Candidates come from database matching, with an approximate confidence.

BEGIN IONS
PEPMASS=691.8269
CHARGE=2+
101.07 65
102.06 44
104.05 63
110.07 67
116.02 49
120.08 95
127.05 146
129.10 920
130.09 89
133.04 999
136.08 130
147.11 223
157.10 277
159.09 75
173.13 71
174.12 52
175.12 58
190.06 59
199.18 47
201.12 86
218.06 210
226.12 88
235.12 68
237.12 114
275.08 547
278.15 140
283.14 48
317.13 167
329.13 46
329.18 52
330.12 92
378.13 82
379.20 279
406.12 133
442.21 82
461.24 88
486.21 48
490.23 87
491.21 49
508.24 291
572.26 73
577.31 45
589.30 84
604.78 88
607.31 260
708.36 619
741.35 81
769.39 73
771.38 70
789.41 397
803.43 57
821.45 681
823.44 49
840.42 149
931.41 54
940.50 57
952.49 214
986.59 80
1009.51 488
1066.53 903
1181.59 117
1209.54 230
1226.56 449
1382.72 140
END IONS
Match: GVC[Carbamidomethyl]GGMLTVETMK (99%)
Mods: carbamidomethylation on C3
Theoretical neutral mass: 1381.6404 Da
Matched intensity: 75%
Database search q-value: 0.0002
From protein: Peptidase M20/M25/M40, putative (Tb06.28F21.350, Q581E8)
Location: 210-222
Measured neutral mass: 1381.639 Da
Order not shown by the fragments: G1-V2
Fragment ions:
Imm-E	102.06
Imm-M	104.05
a2	129.10
y1-NH3	130.09
Imm-C(cam)	133.04
y1	147.11
b2	157.10
int. TV-CO	173.13
int. C[Carbamidomethyl]G-CO	190.06
int. TV	201.12
int. C[Carbamidomethyl]G	218.06
int. C[Carbamidomethyl]GG	275.08
y2	278.15
b3	317.13
y3	379.20
int. C[Carbamidomethyl]GGM	406.12
y4-H2O	490.23
y4-NH3	491.21
y4	508.24
y5-H2O	589.30
y11-H2O^2	604.78
y5	607.31
y6	708.36
y7-H2O	803.43
y7	821.45
y8	952.49
y9	1009.51
y10	1066.53
y11-NH3	1209.54
y11	1226.56

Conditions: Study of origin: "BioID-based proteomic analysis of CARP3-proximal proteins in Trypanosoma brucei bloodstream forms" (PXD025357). Sample from Trypanosoma brucei. Experimental condition: material: cells; time: bloodstream form. Proteins were subjected to digestion with trypsin. These spectra were measured on Q Exactive. Processing: isotope clusters collapsed and converted to charge 1; other peaks left as measured.